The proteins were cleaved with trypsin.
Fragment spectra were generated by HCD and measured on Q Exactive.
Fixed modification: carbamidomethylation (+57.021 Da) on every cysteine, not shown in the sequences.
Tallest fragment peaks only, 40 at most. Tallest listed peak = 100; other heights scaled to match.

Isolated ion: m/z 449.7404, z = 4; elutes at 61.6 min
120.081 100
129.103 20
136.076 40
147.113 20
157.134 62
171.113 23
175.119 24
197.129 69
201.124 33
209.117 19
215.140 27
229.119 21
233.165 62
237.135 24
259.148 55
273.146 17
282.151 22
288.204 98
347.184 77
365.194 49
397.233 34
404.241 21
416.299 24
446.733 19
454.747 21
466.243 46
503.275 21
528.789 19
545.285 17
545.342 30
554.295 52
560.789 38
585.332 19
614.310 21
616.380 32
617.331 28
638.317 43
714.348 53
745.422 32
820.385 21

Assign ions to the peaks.
b3-H2O (347.184); b3 (365.194); y9(2+) (560.789); y5 (616.380); y6 (745.422); y4 (545.342); y10(2+) (617.331); y3 (416.299); b2 (237.135); b5(2+) (282.151); y8(2+) (503.275); y1-H2O (129.103); y1 (147.113); y10-CH4SO(2+) (585.332); y9-CH4SO(2+) (528.789); y7(2+) (446.733); b5-H2O (545.285); b5-H2O(2+) (273.146)

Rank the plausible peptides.
HVQPTLDLM(+15.99)EAELRK (prob. 99%)